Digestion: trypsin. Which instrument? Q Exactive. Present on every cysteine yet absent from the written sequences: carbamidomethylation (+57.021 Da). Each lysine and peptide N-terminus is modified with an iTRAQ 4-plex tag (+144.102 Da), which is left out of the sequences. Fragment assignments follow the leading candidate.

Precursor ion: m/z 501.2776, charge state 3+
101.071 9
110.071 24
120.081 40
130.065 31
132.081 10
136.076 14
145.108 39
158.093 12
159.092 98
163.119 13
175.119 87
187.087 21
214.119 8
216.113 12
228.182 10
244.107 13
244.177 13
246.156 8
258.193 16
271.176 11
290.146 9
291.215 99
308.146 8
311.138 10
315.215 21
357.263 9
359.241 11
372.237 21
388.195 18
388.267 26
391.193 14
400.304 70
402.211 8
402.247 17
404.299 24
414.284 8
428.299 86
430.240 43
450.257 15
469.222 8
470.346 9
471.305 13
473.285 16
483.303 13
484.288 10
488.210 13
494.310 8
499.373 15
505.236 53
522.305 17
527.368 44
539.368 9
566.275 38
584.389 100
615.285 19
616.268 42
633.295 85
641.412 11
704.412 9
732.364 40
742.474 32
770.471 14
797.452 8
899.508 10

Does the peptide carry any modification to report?
No reportable modification.

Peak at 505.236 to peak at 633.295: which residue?
They sit 128.059 apart, and that matches glutamine (Q) (residue mass 128.059).

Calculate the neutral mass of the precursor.
Evaluating 3 × (m/z − 1.00728) gives 1500.811 Da.

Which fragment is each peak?
101.071	Q immonium
145.108	tag ion
158.093	y1-NH3
159.092	W immonium
175.119	y1
216.113	GW-CO internal
244.107	GW internal
258.193	b1
290.146	y2
308.146	y5-H2O²⁺
315.215	b2
391.193	y3
400.304	a3
428.299	b3
488.210	y4-NH3
499.373	a4
505.236	y4
527.368	b4
584.389	b5
615.285	y5-H2O
616.268	y5-NH3
633.295	y5
732.364	y6
742.474	a6
770.471	b6

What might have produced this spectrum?
#1 LGLVGWVQNTDR (99%)

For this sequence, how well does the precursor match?
Referenced to the computed m/z of 501.2796, the error is -4.1 ppm.